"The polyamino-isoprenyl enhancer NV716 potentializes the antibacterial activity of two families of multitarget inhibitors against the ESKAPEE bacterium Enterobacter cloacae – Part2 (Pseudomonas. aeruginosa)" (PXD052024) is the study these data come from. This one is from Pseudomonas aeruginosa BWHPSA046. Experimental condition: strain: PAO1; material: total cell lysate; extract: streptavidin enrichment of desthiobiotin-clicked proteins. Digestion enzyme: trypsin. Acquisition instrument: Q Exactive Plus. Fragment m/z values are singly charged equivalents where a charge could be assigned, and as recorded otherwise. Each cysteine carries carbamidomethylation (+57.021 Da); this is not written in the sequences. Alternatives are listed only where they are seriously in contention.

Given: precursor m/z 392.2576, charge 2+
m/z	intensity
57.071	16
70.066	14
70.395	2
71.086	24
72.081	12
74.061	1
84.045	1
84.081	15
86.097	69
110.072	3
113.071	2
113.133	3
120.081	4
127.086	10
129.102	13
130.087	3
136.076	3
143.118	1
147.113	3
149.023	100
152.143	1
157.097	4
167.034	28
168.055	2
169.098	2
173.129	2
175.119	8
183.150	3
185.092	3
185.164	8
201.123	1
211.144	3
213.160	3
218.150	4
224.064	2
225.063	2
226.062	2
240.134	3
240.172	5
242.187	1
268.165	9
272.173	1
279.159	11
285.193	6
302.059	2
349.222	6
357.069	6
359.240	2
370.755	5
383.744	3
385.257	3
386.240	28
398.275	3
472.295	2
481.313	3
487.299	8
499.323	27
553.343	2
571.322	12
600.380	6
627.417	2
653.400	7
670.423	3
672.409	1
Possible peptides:
1. LK[+43.0058]LPAAK, good, 85%
Modified residues: carbamylation on K2 | Chemical formula: C36H66N10O9 | Backbone bonds with an ion: 5 of 6 | Precursor neutral mass: 782.501 Da | Order not shown by the fragments: P4-A5
Fragment matches: 147.113 (y1) | 218.150 (y2) | 386.240 (y4) | 499.323 (y5) | 670.423 (y6) | 285.193 (b2) | 398.275 (b3) | 129.102 (y1-H2O) | 130.087 (y1-NH3) | 201.123 (y2-NH3) | 653.400 (y6-NH3) | 268.165 (b2-NH3) | 383.744 (precursor-NH3++) | 240.134 (internal-PAA) | 70.066 (P immonium) | 84.081 (K-NH3 immonium) | 86.097 (L/I immonium)